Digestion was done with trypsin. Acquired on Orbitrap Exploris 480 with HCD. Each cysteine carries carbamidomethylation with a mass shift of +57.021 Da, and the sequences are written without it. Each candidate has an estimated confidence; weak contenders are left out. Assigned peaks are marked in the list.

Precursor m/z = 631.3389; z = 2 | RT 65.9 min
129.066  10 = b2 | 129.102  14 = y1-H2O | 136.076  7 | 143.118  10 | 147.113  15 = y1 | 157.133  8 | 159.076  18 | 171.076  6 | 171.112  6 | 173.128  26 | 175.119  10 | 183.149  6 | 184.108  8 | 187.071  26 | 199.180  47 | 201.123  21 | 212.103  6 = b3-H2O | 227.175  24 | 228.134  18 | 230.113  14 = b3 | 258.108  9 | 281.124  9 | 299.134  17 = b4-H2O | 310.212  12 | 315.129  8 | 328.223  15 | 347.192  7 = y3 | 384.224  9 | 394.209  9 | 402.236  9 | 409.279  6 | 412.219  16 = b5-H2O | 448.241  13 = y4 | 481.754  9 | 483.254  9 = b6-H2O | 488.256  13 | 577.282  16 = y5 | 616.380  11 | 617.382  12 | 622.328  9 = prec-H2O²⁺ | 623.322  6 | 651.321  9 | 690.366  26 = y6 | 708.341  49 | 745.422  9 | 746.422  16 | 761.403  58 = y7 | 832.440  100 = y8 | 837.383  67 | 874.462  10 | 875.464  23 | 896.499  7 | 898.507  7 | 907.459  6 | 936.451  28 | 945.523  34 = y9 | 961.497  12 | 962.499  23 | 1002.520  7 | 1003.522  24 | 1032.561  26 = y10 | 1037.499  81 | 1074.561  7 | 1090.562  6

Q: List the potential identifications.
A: AGTSLAALETAEK (confidence 99%)
Another precursor seems to contribute: LITVEGYGNAAR (2+, m/z 632.34): 175.119 y1, 227.175 b2, 328.223 b3, 488.256 y5, 651.321 y6, 708.341 y7, 837.383 y8, 936.451 y9, 1037.499 y10